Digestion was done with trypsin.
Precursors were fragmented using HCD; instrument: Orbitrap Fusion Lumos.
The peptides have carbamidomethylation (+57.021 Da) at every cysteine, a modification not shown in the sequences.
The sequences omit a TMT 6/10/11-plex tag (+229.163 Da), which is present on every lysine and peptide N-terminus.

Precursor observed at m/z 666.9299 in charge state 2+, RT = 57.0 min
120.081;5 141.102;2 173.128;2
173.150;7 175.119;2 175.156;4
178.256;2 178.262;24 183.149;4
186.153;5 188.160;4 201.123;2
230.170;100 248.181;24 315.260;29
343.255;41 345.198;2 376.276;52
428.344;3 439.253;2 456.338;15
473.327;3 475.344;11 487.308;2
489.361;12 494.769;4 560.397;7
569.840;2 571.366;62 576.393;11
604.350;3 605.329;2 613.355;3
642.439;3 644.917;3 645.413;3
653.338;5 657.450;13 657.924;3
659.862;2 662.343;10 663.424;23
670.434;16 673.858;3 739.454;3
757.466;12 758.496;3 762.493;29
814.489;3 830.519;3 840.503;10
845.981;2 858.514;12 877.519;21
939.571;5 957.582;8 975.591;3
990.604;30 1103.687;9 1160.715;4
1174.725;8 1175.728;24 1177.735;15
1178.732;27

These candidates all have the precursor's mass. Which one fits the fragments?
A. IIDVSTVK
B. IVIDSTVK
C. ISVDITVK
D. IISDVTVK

A, that is, IIDVSTVK.

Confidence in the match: 0.99
Fragment annotation:
- internal-TV-CO, 173.128
- internal-TV, 201.123
- intact tag, 230.170
- a1, 315.260
- b1, 343.255
- y1, 376.276
- a2, 428.344
- b2, 456.338
- y2, 475.344
- b3, 571.366
- y3, 576.393
- a4, 642.439
- y4-H2O, 645.413
- precursor-H2O++, 657.924
- y4, 663.424
- b4, 670.434
- b5-H2O, 739.454
- b5, 757.466
- y5, 762.493
- a6, 830.519
- b6-H2O, 840.503
- b6, 858.514
- y6, 877.519
- b7-H2O, 939.571
- b7, 957.582
- y7, 990.604